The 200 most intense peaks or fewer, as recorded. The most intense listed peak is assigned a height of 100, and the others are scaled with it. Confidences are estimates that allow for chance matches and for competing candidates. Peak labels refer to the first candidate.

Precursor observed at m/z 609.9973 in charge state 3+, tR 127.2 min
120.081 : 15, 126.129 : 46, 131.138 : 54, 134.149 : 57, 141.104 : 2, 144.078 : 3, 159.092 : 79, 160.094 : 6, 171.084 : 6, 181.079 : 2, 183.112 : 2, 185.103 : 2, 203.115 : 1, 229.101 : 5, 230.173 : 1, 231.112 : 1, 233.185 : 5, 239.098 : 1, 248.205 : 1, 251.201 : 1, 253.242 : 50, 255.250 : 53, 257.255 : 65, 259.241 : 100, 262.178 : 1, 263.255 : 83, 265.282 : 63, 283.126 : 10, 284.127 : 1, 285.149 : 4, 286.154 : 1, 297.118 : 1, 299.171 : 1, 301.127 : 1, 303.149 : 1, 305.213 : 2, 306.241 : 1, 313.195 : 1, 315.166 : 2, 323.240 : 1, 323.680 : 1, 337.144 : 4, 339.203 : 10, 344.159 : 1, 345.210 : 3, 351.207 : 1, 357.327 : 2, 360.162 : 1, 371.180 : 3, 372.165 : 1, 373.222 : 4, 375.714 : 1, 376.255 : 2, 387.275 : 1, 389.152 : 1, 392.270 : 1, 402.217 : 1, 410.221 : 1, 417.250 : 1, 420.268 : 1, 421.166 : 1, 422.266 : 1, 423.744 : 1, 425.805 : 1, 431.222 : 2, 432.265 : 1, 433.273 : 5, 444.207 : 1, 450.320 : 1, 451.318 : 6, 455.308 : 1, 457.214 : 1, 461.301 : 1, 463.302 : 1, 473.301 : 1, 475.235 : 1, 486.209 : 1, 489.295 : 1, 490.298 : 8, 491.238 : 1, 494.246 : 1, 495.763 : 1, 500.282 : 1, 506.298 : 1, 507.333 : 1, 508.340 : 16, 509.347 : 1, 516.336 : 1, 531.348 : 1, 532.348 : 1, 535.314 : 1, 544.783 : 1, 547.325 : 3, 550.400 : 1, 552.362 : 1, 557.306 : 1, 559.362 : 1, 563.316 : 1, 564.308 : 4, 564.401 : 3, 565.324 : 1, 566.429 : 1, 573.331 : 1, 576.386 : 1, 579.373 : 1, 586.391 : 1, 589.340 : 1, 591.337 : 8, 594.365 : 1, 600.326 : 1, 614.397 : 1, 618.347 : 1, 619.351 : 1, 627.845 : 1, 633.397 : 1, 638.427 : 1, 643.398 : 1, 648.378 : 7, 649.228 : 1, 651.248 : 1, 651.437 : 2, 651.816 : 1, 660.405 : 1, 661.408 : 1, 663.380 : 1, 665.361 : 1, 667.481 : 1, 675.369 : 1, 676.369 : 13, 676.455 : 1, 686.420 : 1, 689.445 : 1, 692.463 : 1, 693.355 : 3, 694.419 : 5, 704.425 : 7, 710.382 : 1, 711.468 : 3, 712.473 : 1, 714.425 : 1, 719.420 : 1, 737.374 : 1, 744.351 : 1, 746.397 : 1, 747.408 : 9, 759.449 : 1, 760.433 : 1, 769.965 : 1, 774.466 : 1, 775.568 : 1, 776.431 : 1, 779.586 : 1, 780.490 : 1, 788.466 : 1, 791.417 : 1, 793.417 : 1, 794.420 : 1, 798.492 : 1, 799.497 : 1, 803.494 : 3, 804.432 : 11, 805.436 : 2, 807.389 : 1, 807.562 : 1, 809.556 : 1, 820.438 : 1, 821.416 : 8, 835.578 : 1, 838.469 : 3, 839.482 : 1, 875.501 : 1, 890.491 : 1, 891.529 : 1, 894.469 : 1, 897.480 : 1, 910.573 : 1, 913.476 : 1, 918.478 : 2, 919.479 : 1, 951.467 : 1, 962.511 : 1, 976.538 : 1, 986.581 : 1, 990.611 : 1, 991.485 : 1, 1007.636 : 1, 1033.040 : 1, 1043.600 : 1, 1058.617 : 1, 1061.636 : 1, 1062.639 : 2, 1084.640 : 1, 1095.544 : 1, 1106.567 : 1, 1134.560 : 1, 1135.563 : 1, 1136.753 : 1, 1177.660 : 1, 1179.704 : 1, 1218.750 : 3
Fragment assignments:
159.092  imm W
134.149  reporter ion
131.138  reporter ion
126.129  reporter ion
508.340  y(2)+
676.369  b(4)+
804.432  b(6)+
339.203  y(3)-NH3++
747.408  b(5)+
490.298  b(3)+
648.378  a(4)+
451.318  y(1)+
160.094  imm W 13C
433.273  b(2)+
694.419  y(3)+
838.469  y(5)+
305.213  intact tag
376.255  b(1)+
805.436  b(6)+ 13C
776.431  a(6)+
301.127  int GGW
1106.567  a(9)+
509.347  y(2)+ 13C
372.165  int GGWA
1135.563  b(9)+ 13C
1134.560  b(9)+
Likeliest peptide: [TMTpro]-AGGWAGWGSWGK[TMTpro]
Est. probability: 99%
Mods: a TMTpro tag on the N-terminus and a TMTpro tag on K12 | Monoisotopic mass: 1826.9713 Da | Precursor mass error: -0.7 ppm | Neutral mass: 1826.970 Da | Order not shown by the fragments: G8-S9

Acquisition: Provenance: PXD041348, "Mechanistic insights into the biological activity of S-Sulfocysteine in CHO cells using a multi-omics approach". Species of origin: Cricetulus griseus. Cell pellets lysed in RIPA, reduced/alkylated, on-bead trypsin digestion (KingFisher), TMTpro 16plex labeling, mixed, high-pH reversed-phase fractionation; nanoLC on Aurora C18 column with timsTOF Pro in DDA-PASEF positive mode. Conditions of this sample: run type: fraction series; strain: CHO-K1 GS; material: cells; extract: tryptic peptides, high pH reversed-phase fraction; fraction: fraction 4. Protein digestion was performed with trypsin. Acquisition instrument: timsTOF Pro.